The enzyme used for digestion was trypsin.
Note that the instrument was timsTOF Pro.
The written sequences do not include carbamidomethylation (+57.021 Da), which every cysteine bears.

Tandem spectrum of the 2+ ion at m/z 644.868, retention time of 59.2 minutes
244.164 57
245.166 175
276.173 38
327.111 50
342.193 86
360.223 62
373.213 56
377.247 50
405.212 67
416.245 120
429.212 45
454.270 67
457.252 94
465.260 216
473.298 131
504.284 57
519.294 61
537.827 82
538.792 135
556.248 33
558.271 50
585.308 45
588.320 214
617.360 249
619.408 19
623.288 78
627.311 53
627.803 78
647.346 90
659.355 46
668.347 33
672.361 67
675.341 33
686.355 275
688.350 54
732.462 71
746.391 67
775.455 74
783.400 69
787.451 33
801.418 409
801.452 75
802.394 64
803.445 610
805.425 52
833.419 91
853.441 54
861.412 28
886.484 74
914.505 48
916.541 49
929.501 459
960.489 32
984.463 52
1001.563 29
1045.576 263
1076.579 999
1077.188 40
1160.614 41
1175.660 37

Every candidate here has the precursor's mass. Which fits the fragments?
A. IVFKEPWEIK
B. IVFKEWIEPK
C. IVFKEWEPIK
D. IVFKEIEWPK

Answer: B
b and y ions matched in the spectrum: 10 for A, 15 for B, 11 for C and 12 for D.

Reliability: 0.99
Fragment matches: 244.16 -> y2+, 276.17 -> internal-FK, 360.22 -> b3+, 373.21 -> y3+, 405.21 -> internal-FKE, 429.21 -> internal-EWI, 465.26 -> y7++, 504.28 -> internal-VFKE, 538.79 -> y8++, 588.32 -> y9++, 617.36 -> b5+, 672.36 -> y5+, 775.46 -> a6+, 783.40 -> y6-H2O+, 801.42 -> y6+, 803.45 -> b6+, 916.54 -> b7+, 929.50 -> y7+, 1045.58 -> b8+, 1076.58 -> y8+, 1175.66 -> y9+